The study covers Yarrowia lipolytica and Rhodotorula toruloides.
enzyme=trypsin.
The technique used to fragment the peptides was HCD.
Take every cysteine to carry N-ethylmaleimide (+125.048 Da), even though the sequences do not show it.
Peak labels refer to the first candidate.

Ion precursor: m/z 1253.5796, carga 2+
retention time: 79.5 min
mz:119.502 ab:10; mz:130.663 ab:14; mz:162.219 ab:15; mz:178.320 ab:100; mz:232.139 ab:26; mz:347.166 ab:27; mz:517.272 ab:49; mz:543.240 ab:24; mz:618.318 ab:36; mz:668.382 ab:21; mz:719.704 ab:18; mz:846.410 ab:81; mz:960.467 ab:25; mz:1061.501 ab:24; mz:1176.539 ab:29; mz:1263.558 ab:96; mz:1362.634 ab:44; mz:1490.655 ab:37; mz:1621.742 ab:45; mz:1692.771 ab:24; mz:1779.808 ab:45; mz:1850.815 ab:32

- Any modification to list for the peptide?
  Modifications to report: none.

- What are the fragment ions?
  y2 232.139, y3 347.166, y5 517.272, y6 618.318, y8 846.410, y9 960.467, y10 1061.501, y11 1176.539, y12 1263.558, y13 1362.634, y15 1621.742, y16 1692.771, y17 1779.808, y18 1850.815, b5 543.240

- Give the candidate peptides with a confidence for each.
  INAEDIASAMQVSDTNPMTGIDGR (99%)